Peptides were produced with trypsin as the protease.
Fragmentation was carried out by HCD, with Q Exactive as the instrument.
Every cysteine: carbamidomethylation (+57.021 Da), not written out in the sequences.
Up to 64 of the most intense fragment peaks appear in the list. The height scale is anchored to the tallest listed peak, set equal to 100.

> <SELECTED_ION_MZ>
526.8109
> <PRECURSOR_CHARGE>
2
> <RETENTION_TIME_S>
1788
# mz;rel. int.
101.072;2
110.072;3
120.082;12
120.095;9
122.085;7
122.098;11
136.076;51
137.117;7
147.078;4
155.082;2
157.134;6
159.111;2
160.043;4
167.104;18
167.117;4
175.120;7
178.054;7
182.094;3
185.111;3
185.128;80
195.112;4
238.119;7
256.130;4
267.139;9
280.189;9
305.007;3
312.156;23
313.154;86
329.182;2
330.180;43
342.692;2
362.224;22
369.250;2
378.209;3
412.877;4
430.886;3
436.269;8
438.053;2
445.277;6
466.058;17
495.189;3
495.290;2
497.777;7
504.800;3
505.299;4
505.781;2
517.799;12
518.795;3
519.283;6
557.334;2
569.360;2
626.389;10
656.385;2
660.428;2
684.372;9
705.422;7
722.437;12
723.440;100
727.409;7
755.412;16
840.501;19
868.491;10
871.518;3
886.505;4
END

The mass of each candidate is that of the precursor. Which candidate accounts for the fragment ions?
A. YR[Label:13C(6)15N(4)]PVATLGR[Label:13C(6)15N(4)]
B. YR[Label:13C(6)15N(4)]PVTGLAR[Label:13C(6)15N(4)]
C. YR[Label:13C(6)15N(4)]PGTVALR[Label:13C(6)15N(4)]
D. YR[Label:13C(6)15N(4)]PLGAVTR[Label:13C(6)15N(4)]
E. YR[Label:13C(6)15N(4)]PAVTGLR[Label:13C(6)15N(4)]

C fits best. Totals of matched b and y ions: 7 for A, 10 for B, 13 for C, 7 for D and 9 for E.

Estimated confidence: 99%
Identified fragments: {"136.076": "immonium Y", "155.082": "internal-PG", "167.117": "y1-H2O", "185.128": "y1", "238.119": "internal-PGT-H2O", "256.130": "internal-PGT", "313.154": "b2-NH3", "329.182": "internal-GTVA", "330.180": "b2", "342.692": "b6(2+)", "362.224": "y7(2+)", "369.250": "y3", "378.209": "b7(2+)", "436.269": "y8-H2O(2+)", "445.277": "y8(2+)", "569.360": "y5", "626.389": "y6", "684.372": "b6", "723.440": "y7", "755.412": "b7", "840.501": "a8", "868.491": "b8"}